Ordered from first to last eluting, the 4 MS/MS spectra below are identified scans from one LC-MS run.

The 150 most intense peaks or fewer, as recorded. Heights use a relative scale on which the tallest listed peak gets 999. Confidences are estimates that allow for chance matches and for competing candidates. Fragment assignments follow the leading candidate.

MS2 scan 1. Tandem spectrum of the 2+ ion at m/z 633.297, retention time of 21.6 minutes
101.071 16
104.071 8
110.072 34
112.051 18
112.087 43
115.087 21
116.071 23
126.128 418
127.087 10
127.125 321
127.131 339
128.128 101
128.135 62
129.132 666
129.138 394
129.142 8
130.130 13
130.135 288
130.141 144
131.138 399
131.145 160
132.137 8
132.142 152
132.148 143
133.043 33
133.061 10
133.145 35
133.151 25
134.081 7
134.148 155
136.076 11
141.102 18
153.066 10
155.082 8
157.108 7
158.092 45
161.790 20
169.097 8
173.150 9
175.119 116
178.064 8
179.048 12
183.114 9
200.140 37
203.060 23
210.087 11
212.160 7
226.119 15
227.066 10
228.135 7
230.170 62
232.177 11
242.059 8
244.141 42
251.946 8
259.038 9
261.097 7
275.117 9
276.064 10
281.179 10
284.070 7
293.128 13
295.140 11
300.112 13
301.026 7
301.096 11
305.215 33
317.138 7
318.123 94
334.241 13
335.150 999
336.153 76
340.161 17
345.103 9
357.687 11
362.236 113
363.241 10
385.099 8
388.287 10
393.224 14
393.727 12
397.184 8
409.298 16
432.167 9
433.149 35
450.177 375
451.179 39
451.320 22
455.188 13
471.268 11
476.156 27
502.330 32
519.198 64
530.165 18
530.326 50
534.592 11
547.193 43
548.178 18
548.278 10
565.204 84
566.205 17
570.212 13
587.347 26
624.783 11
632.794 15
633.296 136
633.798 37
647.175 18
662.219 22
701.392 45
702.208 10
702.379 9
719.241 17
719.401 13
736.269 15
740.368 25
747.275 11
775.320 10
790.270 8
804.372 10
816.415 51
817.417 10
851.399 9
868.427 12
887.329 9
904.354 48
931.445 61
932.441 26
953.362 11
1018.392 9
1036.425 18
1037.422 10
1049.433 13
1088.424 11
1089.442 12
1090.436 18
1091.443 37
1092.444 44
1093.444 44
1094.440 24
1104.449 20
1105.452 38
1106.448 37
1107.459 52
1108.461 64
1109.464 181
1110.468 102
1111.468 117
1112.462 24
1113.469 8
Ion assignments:
mz,ion
175.12,y1
335.15,y2
450.18,y3
565.20,y4
736.27,y6
904.35,y8
362.24,b1
530.33,b3
587.35,b4
701.39,b5
816.42,b6
931.45,b7
157.11,y1-H2O
158.09,y1-NH3
317.14,y2-H2O
318.12,y2-NH3
432.17,y3-H2O
433.15,y3-NH3
547.19,y4-H2O
548.18,y4-NH3
662.22,y5-NH3
719.24,y6-NH3
887.33,y8-NH3
334.24,a1
502.33,a3
624.78,precursor-NH3++
633.30,precursor++
141.10,int. PA-CO
169.10,int. PA
226.12,int. PAG
276.06,int. DC[+57.0215]
340.16,int. PAGN
345.10,int. NN[+0.9840]D
455.19,int. PAGNN[+0.9840]
570.21,int. PAGNN[+0.9840]D
112.09,imm. R-NH3
133.04,imm. C(cam)
305.22,whole tag
126.13,reporter
127.13,reporter
127.13,reporter
128.13,reporter
128.14,reporter
129.13,reporter
129.14,reporter
129.14,reporter
130.13,reporter
130.14,reporter
130.14,reporter
131.14,reporter
131.15,reporter
132.14,reporter
132.14,reporter
132.15,reporter
133.15,reporter
133.15,reporter
134.15,reporter
336.15,y2 isotope
363.24,b1 isotope
451.18,y3 isotope
566.21,y4 isotope
633.80,precursor++ isotope
817.42,b6 isotope
932.44,b7 isotope
Call: [+304.2071]-GPAGNN[+0.9840]DC[+57.0215]R (prob. 99%)
Matched intensity: 79%
Measured neutral mass: 1264.579 Da
Residues whose order the peaks leave open: P2-A3

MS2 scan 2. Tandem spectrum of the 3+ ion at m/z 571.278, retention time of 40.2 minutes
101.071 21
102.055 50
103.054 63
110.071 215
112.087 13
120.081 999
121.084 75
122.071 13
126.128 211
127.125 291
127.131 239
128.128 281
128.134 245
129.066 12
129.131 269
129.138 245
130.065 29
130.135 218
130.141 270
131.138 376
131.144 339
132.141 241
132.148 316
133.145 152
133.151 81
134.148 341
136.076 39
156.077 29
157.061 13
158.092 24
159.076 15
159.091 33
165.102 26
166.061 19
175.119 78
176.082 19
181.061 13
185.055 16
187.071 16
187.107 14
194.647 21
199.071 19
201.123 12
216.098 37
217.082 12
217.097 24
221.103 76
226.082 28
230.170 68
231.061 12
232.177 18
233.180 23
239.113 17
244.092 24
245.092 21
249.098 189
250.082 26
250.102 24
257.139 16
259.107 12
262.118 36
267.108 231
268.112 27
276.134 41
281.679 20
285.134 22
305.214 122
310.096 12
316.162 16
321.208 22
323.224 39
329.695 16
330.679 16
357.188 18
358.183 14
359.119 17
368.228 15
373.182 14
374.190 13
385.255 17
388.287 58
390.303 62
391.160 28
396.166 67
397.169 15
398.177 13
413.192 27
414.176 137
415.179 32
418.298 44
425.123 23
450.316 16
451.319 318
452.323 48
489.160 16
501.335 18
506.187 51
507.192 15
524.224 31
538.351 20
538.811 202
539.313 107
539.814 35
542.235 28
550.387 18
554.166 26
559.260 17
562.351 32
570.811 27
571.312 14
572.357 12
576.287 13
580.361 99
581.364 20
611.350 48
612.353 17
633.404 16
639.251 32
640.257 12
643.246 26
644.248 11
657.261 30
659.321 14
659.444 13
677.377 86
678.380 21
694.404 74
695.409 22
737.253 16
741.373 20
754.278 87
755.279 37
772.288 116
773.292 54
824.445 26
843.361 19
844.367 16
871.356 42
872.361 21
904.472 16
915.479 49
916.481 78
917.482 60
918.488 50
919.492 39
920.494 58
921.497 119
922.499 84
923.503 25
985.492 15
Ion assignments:
mz,ion
451.32,y1
580.36,y2
694.40,y3
267.11,b2
414.18,b3
542.24,b4
657.26,b5
772.29,b6
871.36,b7
562.35,y2-H2O
281.68,y2-H2O++
677.38,y3-NH3
824.45,y4-NH3
249.10,b2-H2O
396.17,b3-H2O
524.22,b4-H2O
639.25,b5-H2O
754.28,b6-H2O
102.06,a1
239.11,a2
843.36,a7
216.10,int. QD-CO
231.06,int. DD
244.09,int. QD
257.14,int. HF-CO
262.12,int. FN
276.13,int. FQ
285.13,int. HF
359.12,int. QDD
391.16,int. FQD
413.19,int. HFQ
506.19,int. FQDD
101.07,imm. Q
110.07,imm. H
120.08,imm. F
305.21,whole tag
126.13,reporter
127.13,reporter
127.13,reporter
128.13,reporter
128.13,reporter
129.13,reporter
129.14,reporter
130.14,reporter
130.14,reporter
131.14,reporter
131.14,reporter
132.14,reporter
132.15,reporter
133.15,reporter
133.15,reporter
134.15,reporter
121.08,imm. F isotope
250.10,b2-H2O isotope
268.11,b2 isotope
397.17,b3-H2O isotope
415.18,b3 isotope
452.32,y1 isotope
507.19,int. FQDD isotope
581.36,y2 isotope
640.26,b5-H2O isotope
678.38,y3-NH3 isotope
695.41,y3 isotope
755.28,b6-H2O isotope
773.29,b6 isotope
844.37,a7 isotope
872.36,b7 isotope
Call: EHFQDDVFNEK[+304.2071] (prob. 99%)
Matched intensity: 76%
Measured neutral mass: 1710.812 Da
Residues whose order the peaks leave open: E1-H2

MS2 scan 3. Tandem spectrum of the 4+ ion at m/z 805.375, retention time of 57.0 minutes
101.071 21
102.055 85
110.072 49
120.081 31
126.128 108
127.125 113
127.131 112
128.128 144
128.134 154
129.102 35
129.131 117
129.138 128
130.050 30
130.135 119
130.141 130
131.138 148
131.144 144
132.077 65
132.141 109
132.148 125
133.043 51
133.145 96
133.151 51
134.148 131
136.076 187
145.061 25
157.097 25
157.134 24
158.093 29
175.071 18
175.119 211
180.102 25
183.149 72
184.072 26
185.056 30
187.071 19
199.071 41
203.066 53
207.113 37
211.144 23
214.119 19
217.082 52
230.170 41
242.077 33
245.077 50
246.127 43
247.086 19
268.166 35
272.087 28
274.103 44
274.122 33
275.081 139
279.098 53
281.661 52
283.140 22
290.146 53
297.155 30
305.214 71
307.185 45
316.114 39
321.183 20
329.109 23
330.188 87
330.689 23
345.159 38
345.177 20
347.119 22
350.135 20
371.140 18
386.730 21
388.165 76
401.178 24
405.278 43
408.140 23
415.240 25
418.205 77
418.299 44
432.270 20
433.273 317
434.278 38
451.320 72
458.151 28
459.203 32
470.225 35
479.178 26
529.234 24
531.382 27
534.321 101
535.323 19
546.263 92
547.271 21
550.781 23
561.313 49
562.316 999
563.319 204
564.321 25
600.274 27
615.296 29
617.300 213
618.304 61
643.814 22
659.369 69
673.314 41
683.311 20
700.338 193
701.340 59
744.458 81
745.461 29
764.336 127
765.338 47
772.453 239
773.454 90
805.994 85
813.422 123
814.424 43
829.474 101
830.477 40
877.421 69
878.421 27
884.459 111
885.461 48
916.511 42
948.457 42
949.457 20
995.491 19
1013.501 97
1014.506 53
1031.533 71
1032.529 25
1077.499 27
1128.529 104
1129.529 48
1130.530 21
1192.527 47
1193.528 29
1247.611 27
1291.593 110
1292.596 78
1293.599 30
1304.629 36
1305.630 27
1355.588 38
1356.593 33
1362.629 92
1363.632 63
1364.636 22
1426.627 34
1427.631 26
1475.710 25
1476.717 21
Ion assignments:
mz,ion
175.12,y1
290.15,y2
418.21,y3
546.26,y4
617.30,y5
764.34,y6
877.42,y7
948.46,y8
1077.50,y9
1192.53,y10
1355.59,y11
1426.63,y12
433.27,b1
562.32,b2
659.37,b3
772.45,b4
829.47,b5
916.51,b6
1031.53,b7
1247.61,b9
1304.63,b10
158.09,y1-NH3
401.18,y3-NH3
529.23,y4-NH3
600.27,y5-NH3
700.34,y6-CH4SO
813.42,y7-CH4SO
884.46,y8-CH4SO
1013.50,y9-CH4SO
1128.53,y10-CH4SO
1291.59,y11-CH4SO
1362.63,y12-CH4SO
1475.71,y13-CH4SO
405.28,a1
534.32,a2
744.46,a4
129.10,int. GV-CO
145.06,int. GS
157.10,int. GV
175.07,int. SD-CO
183.15,int. PL-CO
185.06,int. SD-H2O
187.07,int. EG
199.07,int. SE-H2O
203.07,int. SD
211.14,int. PL
214.12,int. VN
217.08,int. SE
245.08,int. DE
246.13,int. C[+57.0215]L-CO
247.09,int. NC[+57.0215]-CO
268.17,int. PLG
274.10,int. SEG
274.12,int. C[+57.0215]L
275.08,int. NC[+57.0215]
279.10,int. YD
316.11,int. DEA
345.16,int. C[+57.0215]LA
347.12,int. GSDS
350.14,int. AYD
388.17,int. NC[+57.0215]L
408.14,int. YDE
459.20,int. NC[+57.0215]LA
470.23,int. PLGSD
479.18,int. AYDE
101.07,imm. Q
102.06,imm. E
133.04,imm. C(cam)
136.08,imm. Y
305.21,whole tag
126.13,reporter
127.13,reporter
127.13,reporter
128.13,reporter
128.13,reporter
129.13,reporter
129.14,reporter
130.14,reporter
130.14,reporter
131.14,reporter
131.14,reporter
132.14,reporter
132.15,reporter
133.15,reporter
133.15,reporter
134.15,reporter
434.28,b1 isotope
535.32,a2 isotope
547.27,y4 isotope
563.32,b2 isotope
564.32,b2 2nd isotope
618.30,y5 isotope
701.34,y6-CH4SO isotope
745.46,a4 isotope
765.34,y6 isotope
773.45,b4 isotope
814.42,y7-CH4SO isotope
830.48,b5 isotope
878.42,y7 isotope
885.46,y8-CH4SO isotope
949.46,y8 isotope
1014.51,y9-CH4SO isotope
1032.53,b7 isotope
1129.53,y10-CH4SO isotope
1130.53,y10-CH4SO 2nd isotope
1193.53,y10 isotope
1292.60,y11-CH4SO isotope
1293.60,y11-CH4SO 2nd isotope
1305.63,b10 isotope
1356.59,y11 isotope
1363.63,y12-CH4SO isotope
1364.64,y12-CH4SO 2nd isotope
1427.63,y12 isotope
1476.72,y13-CH4SO isotope
Call: [+304.2071]-QEPLGSDSEGVNC[+57.0215]LAYDEAIM[+15.9949]AQQDR isolated at M+2 (prob. 98%)
Matched intensity: 88%
Measured neutral mass: 3217.471 Da (M+2 peak)
Residues whose order the peaks leave open: S8-E9, V11-L14

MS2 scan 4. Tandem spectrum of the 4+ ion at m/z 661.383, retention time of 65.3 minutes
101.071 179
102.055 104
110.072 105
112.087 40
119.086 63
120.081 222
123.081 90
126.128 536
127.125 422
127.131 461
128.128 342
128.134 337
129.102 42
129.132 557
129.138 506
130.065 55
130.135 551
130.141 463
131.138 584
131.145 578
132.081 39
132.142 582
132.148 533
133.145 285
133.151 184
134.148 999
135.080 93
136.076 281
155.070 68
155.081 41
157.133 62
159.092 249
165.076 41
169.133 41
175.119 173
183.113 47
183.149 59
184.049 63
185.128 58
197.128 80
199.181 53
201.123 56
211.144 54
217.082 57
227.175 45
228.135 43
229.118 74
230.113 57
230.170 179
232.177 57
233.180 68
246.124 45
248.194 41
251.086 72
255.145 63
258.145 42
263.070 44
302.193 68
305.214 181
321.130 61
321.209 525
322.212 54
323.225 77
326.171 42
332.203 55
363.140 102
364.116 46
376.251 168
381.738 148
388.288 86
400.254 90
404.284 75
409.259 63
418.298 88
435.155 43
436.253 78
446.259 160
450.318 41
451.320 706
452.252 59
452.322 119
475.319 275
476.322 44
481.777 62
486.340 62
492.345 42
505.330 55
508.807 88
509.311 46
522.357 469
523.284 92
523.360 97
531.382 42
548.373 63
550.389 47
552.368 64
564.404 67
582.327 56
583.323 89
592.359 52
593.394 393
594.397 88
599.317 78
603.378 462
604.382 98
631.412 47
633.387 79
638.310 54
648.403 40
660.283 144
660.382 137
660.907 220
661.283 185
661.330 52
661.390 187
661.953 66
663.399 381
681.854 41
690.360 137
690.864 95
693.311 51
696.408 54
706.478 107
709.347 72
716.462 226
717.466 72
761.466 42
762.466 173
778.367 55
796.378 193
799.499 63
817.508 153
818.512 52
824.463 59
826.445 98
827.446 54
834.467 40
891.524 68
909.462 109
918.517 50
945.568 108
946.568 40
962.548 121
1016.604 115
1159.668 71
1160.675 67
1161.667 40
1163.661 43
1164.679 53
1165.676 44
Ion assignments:
mz,ion
451.32,y1
522.36,y2
593.39,y3
706.48,y4
376.25,b1
475.32,b2
603.38,b3
716.46,b4
817.51,b5
945.57,b6
1016.60,b7
505.33,y2-NH3
799.50,b5-H2O
258.15,int. TVG
364.12,int. M[+15.9949]DT
435.16,int. AM[+15.9949]DT
101.07,imm. Q
305.21,whole tag
126.13,reporter
127.13,reporter
127.13,reporter
128.13,reporter
128.13,reporter
129.13,reporter
129.14,reporter
130.14,reporter
130.14,reporter
131.14,reporter
131.15,reporter
132.14,reporter
132.15,reporter
133.15,reporter
133.15,reporter
134.15,reporter
452.32,y1 isotope
476.32,b2 isotope
523.36,y2 isotope
594.40,y3 isotope
604.38,b3 isotope
717.47,b4 isotope
818.51,b5 isotope
946.57,b6 isotope
Call: [+304.2071]-AVQLTQAM[+15.9949]DTSTVGVLLAAK[+304.2071] isolated at M+1 (prob. 99%)
Matched intensity: 57%
Measured neutral mass: 2641.503 Da (M+1 peak)
Residues whose order the peaks leave open: M8-L16

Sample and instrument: Sample origin: Homo sapiens. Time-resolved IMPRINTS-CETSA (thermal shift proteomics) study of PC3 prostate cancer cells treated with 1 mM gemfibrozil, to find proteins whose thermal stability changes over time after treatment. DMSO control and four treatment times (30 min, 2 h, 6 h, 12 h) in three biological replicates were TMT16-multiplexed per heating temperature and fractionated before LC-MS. PC3 cells treated with gemfibrozil or DMSO, heat-challenged at several temperatures, soluble proteins digested, TMT16 labelled and pooled per temperature, fractionated offline, analysed on a Q Exactive. Recorded for this sample: strain: PC3; fraction: 18. Proteolytic enzyme: trypsin. These are HCD spectra acquired on Q Exactive.